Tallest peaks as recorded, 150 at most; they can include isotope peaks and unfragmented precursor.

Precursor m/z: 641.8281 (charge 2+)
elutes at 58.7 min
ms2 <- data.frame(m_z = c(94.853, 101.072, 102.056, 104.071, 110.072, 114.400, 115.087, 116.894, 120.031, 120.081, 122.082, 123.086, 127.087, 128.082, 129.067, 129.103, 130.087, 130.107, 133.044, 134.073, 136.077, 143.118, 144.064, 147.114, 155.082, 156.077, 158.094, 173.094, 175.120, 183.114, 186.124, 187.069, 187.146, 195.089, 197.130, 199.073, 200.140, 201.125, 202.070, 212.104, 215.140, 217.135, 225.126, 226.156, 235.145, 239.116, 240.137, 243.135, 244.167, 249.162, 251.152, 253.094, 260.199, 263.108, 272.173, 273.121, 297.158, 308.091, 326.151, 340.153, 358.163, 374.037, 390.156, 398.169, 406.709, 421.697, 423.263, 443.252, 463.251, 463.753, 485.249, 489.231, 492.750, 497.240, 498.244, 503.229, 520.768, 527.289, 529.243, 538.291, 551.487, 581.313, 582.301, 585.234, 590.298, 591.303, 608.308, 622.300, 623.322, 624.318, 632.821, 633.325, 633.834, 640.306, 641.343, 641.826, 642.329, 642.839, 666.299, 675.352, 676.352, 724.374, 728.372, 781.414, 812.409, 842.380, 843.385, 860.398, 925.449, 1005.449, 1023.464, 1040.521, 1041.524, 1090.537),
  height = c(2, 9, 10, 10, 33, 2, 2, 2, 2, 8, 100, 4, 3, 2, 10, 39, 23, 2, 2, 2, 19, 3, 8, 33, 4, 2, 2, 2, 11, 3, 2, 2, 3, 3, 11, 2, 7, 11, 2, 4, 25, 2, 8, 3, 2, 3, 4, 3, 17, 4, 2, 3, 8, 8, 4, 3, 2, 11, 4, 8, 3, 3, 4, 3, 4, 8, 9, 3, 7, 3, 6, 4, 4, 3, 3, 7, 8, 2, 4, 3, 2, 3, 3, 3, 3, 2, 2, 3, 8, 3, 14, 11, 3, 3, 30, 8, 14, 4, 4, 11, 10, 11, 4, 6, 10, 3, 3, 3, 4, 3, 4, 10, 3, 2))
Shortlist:
1. EIDIHHDYIK (secure)
PTMs: none
Elemental formula: C58H87N15O18
Theoretical neutral mass: 1281.6354 Da
Cleavages seen: 8 of 9
Assignments:
| m/z | ion |
|---|---|
| 129.103 | y1-H2O |
| 110.072 | imm(H) |
| 147.114 | y1 |
| 215.140 | a2 |
| 130.087 | y1-NH3 |
| 136.077 | imm(Y) |
| 632.821 | p-H2O²⁺ |
| 633.325 | p-H2O²⁺ 13C |
| 675.352 | y5 |
| 102.056 | a1 |
| 812.409 | y6 |
| 1040.521 | y8 |
| 423.263 | y3 |
| 225.126 | b2-H2O |
| 340.153 | b3-H2O |
| 421.697 | b7-H2O²⁺ |
| 641.826 | p²⁺ |
| 520.768 | y8²⁺ |
| 260.199 | y2 |
| 503.229 | b8-H2O²⁺ |
| 463.251 | y7²⁺ |
| 406.709 | y6²⁺ |
| 529.243 | internal HDYI |
| 1023.464 | b8 |
| 390.156 | internal HHD |
| 842.380 | b7-H2O |
| 538.291 | y4 |
| 1005.449 | b8-H2O |
| 590.298 | b5-H2O |
| 358.163 | b3 |
| 860.398 | b7 |
| 843.385 | b7-H2O 13C |
| 1041.524 | y8 13C |
| 243.135 | b2 |
| 463.753 | y7²⁺ 13C |
| 608.308 | b5 |
| 130.107 | y1-H2O 13C |
| 591.303 | b5-H2O 13C |

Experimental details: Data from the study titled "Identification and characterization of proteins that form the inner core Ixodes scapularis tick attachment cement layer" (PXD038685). Organisms in this study: Ixodes scapularis and Oryctolagus cuniculus. Conditions of this sample: extract: urea protein extract, trypsin digest. Peptides were generated by digestion with trypsin. Run on Q Exactive HF.